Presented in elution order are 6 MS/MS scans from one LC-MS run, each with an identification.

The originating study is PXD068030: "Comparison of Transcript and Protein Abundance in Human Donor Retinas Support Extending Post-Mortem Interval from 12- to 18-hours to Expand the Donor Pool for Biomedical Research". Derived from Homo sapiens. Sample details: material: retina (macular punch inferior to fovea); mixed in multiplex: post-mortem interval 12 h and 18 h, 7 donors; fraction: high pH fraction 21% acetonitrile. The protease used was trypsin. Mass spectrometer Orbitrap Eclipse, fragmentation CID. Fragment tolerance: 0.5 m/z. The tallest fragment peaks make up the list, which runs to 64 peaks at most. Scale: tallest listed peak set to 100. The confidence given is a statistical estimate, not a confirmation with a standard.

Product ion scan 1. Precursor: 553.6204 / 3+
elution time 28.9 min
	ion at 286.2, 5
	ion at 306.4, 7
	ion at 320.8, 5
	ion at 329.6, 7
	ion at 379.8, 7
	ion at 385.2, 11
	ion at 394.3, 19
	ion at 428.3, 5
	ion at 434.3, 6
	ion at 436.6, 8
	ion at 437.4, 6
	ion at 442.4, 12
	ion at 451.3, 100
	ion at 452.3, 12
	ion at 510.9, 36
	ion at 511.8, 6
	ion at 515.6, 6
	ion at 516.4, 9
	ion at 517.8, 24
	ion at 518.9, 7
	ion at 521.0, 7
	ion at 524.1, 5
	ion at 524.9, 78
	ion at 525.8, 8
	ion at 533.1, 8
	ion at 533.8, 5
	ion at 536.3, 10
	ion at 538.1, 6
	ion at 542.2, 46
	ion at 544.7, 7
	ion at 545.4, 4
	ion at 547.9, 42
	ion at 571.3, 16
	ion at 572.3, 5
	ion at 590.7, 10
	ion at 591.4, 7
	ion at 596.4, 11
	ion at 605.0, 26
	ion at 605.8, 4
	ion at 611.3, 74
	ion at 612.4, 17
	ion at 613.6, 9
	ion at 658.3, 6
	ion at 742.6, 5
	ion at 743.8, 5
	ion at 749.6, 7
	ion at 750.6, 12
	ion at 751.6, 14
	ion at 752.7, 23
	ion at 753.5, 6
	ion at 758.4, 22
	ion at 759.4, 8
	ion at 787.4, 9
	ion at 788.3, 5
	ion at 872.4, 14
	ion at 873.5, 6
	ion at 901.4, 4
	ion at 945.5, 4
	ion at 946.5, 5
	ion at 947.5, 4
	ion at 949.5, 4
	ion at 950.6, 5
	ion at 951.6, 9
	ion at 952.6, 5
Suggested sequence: (+304.21)-EHSENFC(+57.02)K(+304.21)
Conf.: 0.99
Peak identities:
mz,ion
451.3,y1
524.9,b6^2+
611.3,y2
547.9,prec-H2O^3+
605.0,b7^2+
758.4,y3
394.3,b4^2+
612.4,y2 isotope
571.3,b2
872.4,y4
442.4,b5-H2O^2+
452.3,y1 isotope
385.2,b4-H2O^2+
536.3,y6-NH3^2+ or y6-H2O^2+
787.4,b4
436.6,y4^2+
759.4,y3 isotope
873.5,y4 isotope
658.3,b3
286.2,b2^2+
572.3,b2 isotope
788.3,b4 isotope
901.4,b5

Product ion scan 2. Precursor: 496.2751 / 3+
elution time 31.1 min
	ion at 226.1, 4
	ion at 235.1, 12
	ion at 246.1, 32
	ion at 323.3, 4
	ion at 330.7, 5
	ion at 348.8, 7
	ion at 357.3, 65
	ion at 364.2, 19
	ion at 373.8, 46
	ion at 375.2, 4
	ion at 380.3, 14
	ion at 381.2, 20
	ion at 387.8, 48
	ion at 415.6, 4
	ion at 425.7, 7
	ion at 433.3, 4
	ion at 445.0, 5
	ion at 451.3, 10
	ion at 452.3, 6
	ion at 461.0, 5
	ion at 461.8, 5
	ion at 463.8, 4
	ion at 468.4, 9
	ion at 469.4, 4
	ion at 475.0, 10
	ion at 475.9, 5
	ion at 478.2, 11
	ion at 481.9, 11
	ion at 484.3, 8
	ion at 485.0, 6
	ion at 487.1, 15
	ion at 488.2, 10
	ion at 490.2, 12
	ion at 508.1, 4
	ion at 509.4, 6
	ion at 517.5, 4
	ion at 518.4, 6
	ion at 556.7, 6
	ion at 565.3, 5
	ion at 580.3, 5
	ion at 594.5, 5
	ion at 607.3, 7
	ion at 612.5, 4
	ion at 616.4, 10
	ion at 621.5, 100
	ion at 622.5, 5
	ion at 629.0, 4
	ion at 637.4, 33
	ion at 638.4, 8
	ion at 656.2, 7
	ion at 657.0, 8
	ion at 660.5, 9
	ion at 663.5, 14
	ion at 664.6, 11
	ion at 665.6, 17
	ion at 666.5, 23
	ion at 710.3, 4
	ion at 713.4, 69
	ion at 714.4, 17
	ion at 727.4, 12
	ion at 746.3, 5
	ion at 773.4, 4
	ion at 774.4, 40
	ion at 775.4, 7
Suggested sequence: (+304.21)-QFGHPQIEAR
Conf.: 0.99
Peak identities:
mz,ion
621.5,b8^2+
713.4,y6
357.3,y6^2+
387.8,b4^2+
774.4,b4
637.4,b3
246.1,y2
714.4,y6 isotope
616.4,y5
657.0,b9^2+
638.4,b3 isotope
775.4,b4 isotope
425.7,y7^2+
580.3,b2
375.2,y3
433.3,b1

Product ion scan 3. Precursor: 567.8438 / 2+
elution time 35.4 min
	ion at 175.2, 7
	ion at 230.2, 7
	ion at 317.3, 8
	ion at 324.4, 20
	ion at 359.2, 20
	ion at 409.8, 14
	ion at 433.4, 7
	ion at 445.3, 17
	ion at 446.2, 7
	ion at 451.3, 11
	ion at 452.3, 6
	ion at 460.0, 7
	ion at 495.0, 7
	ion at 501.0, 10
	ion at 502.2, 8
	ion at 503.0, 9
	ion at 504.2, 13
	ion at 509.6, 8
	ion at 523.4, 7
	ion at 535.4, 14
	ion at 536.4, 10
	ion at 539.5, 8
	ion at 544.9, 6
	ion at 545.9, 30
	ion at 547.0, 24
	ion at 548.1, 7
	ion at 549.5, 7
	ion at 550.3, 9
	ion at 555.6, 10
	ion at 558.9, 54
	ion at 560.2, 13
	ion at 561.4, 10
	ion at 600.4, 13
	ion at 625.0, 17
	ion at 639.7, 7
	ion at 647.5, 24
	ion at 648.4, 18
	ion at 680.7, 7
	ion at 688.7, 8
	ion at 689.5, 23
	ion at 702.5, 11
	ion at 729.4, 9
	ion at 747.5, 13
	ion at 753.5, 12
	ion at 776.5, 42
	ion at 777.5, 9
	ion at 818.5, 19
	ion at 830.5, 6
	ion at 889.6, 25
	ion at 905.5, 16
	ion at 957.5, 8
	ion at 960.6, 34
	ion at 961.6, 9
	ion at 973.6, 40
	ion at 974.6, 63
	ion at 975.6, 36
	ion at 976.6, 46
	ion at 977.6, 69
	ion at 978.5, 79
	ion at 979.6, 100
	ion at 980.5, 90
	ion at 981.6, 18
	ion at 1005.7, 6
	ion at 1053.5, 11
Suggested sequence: (+304.21)-TELVAAAR
Conf.: 0.90
Peak identities:
mz,ion
558.9,prec-H2O^2+
960.6,b7
889.6,b6
818.5,b5
648.4,b3
535.4,b2
747.5,b4
600.4,y6
961.6,b7 isotope
729.4,y7
317.3,y3
175.2,y1

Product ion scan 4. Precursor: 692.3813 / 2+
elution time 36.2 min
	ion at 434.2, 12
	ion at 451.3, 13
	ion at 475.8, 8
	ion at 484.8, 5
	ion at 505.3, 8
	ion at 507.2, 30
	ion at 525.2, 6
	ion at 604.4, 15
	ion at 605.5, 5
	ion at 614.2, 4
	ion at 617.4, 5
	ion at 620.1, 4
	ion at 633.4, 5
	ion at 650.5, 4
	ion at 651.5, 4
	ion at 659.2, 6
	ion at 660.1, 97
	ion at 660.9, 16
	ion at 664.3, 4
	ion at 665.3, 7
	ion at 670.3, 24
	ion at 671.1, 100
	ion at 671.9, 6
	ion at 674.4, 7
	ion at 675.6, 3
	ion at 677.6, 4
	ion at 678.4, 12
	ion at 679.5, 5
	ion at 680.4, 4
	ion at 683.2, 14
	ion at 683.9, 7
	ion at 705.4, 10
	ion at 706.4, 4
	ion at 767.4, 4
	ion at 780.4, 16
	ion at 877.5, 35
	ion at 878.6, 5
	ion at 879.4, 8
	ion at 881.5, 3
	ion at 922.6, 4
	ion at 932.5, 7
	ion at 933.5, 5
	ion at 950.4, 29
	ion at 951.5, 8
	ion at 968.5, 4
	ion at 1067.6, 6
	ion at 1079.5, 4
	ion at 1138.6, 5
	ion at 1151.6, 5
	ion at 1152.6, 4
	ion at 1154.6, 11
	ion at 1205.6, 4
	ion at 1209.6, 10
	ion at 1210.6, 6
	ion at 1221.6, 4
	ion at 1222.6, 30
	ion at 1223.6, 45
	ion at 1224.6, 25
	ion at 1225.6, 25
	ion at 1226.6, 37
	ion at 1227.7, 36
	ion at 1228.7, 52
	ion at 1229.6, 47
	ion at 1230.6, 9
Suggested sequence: (+304.21)-EAVYNSVAAR
Conf.: 0.90
Peak identities:
mz,ion
950.4,y9 or b6-H2O
780.4,y7
604.4,b3
683.2,prec-H2O^2+
434.2,b1
1209.6,b9
505.3,b2
879.4,y8
475.8,y9^2+
932.5,y9-H2O
1210.6,b9 isotope
1067.6,b7
617.4,y6
605.5,b3 isotope
1138.6,b8
767.4,b4
968.5,b6
881.5,b5

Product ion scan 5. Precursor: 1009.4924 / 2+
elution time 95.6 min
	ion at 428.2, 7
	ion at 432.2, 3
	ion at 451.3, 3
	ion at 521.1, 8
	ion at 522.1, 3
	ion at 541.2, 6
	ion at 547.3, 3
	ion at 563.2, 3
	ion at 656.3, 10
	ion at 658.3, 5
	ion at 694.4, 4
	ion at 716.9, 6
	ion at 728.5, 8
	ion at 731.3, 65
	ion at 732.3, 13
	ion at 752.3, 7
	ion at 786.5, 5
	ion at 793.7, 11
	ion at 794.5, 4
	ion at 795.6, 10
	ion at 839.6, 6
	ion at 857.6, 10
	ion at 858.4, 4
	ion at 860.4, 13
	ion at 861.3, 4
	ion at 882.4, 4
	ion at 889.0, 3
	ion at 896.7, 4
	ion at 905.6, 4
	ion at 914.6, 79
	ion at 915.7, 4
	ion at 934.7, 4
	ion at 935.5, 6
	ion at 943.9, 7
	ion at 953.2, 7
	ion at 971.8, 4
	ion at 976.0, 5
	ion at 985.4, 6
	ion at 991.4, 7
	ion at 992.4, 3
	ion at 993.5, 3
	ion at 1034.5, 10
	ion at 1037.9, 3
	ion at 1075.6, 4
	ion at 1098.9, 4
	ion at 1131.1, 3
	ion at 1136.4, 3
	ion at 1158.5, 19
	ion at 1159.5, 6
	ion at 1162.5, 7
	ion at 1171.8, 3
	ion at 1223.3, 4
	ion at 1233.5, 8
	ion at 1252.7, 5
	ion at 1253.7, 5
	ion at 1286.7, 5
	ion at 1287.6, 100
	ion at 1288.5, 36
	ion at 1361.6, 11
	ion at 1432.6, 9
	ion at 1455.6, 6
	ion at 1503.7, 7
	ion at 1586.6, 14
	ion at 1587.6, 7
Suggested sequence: (+304.21)-ELFTSEFEPAMQIDG
Conf.: 0.99
Peak identities:
mz,ion
1287.6,b8
731.3,y7
1288.5,b8 isotope
1158.5,b7
1586.6,b11
860.4,y8
732.3,y7 isotope
795.6,b4
1587.6,b11 isotope
1159.5,b7 isotope
1455.6,b10
694.4,b3
882.4,b5
861.3,y8 isotope
432.2,y4
547.3,b2
1136.4,y10
563.2,y5

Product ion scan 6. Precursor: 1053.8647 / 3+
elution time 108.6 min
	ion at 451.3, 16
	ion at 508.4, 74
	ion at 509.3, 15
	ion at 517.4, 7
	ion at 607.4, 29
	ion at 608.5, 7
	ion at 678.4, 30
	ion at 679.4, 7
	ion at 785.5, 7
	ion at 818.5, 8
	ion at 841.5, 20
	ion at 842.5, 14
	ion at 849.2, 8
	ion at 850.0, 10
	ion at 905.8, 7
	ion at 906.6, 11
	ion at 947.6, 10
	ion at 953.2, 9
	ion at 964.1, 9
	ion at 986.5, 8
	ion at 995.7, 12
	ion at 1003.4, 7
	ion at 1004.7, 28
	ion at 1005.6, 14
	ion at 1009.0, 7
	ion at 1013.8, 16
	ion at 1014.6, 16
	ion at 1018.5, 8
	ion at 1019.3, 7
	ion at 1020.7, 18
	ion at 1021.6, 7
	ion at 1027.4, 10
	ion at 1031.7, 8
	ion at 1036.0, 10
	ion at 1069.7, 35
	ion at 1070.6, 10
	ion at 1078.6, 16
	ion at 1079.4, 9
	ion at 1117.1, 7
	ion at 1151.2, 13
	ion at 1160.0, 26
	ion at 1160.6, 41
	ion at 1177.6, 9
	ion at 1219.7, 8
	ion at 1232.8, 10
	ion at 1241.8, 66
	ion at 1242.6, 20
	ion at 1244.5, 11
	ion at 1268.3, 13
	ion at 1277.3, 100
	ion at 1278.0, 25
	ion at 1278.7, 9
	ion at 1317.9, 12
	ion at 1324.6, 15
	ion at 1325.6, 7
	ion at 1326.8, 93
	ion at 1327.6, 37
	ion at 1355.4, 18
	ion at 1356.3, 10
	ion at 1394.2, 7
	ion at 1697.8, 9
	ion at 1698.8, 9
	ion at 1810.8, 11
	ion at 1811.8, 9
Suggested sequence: (+304.21)-LVTSLEDDFDEELDTEYYAVGK(+304.21)
Conf.: 0.99
Peak identities:
mz,ion
1277.3,b19^2+
1326.8,b20^2+
508.4,y2
1241.8,b18^2+
1069.7,b16-H2O^2+
678.4,y4
607.4,y3
1004.7,y6
1160.0,b17^2+
841.5,y5
1355.4,b21^2+
1078.6,b16^2+
451.3,y1
1013.8,b15^2+
509.3,y2 isotope
1324.6,b9
842.5,y5 isotope
1005.6,y6 isotope
1151.2,b17-H2O^2+
1268.3,b19-H2O^2+
1317.9,b20-H2O^2+
1810.8,b13
1232.8,b18-H2O^2+
947.6,b6
1697.8,b12
1698.8,b12 isotope
1811.8,b13 isotope
1177.6,b8
986.5,y6-H2O
818.5,b5
608.5,y3 isotope
1325.6,b9 isotope
679.4,y4 isotope
905.8,b13^2+
517.4,b2